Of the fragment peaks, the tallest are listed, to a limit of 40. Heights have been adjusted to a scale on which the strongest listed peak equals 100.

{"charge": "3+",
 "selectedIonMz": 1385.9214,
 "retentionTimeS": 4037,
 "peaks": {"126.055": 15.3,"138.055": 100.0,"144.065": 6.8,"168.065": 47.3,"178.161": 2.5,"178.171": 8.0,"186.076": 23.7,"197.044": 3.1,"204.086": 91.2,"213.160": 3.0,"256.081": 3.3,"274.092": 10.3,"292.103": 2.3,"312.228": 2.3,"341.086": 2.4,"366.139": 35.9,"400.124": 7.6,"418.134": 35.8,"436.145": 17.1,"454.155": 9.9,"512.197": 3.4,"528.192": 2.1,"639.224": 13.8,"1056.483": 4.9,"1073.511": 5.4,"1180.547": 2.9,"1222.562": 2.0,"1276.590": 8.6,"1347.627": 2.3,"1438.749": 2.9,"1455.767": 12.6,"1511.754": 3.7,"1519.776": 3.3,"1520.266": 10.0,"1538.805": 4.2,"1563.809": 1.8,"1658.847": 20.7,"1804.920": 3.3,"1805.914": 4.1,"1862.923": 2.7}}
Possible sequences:
1. VLVAPPSEEANTTK with an N-glycan of about 2700 Da, composition not settled (90%)
Observed mass: 4154.742 Da
Annotated peaks:
| m/z | ion |
|---|---|
| 138.055 | HexNAc fragment |
| 144.065 | HexNAc fragment |
| 168.065 | HexNAc-2H2O |
| 186.076 | HexNAc-H2O |
| 204.086 | HexNAc |
| 213.160 | b2 |
| 274.092 | NeuAc-H2O |
| 292.103 | NeuAc |
| 312.228 | b3 |
| 366.139 | HexHexNAc |
| 512.197 | HexHexNAcFuc |
| 528.192 | Hex2HexNAc |
| 1056.483 | y10-NH3 |
| 1073.511 | y10 |
| 1455.767 | Y0 |
| 1658.847 | Y1 |
| 1804.920 | Y1+Fuc |
| 1805.914 | Y1+Fuc isotope |

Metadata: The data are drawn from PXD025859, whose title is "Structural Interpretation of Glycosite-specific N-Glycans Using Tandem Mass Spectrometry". Recorded for this sample: organism: Mus musculus; material: brain; treatment: untreated; extract: C18 desalting, MAX then HILIC glycopeptide enrichment. Protein digestion was performed with trypsin. The peptide ions were fragmented by HCD; the mass spectrometer was Orbitrap Fusion Lumos.